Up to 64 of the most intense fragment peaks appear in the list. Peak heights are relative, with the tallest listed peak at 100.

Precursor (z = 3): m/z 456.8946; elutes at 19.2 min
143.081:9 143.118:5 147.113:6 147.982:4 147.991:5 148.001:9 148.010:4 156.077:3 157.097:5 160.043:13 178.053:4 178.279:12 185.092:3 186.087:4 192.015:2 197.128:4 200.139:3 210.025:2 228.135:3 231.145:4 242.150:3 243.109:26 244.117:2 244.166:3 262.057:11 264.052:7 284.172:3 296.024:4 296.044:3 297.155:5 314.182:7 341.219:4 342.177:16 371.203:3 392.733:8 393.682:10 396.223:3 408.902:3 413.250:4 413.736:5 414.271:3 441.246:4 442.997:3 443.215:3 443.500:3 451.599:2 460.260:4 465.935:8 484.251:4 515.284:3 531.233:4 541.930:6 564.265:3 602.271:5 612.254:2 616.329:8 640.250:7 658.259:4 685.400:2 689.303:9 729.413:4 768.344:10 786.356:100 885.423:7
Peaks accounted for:
- b2, 143.081
- y1, 147.113
- internal AVG, 228.135
- b3, 242.150
- internal GGQ, 243.109
- y2, 284.172
- internal VGGQ, 342.177
- y3, 371.203
- y7^2, 393.682
- y8^2, 443.215
- b6, 484.251
- y4, 531.233
- y11^2, 564.265
- y5, 602.271
- internal PSAC(+57.02)SH, 640.250
- y6, 689.303
- y7-H2O, 768.344
- y7, 786.356
- y8, 885.423
Candidate: AAVGGQVPSAC(+57.02)SHK (secure)
Mods: carbamidomethylation on C11
Elemental formula: C56H93N19O19S
Monoisotopic mass: 1367.6616 Da
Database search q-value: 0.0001
Protein: Breast cancer type 2 susceptibility protein (BRCA2, P51587)
Location: 2525-2538
Observed mass: 1367.662 Da
Order taken from the database: G4-Q6

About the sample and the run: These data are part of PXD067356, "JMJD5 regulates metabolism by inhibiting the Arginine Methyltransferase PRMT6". The study's record names Homo sapiens and Mus musculus. Conditions of this sample: genotype: JMJD5 wild type. Enzymatic digestion was performed using trypsin. Mass spectrometer: Orbitrap Fusion Lumos. Fragmentation method: HCD.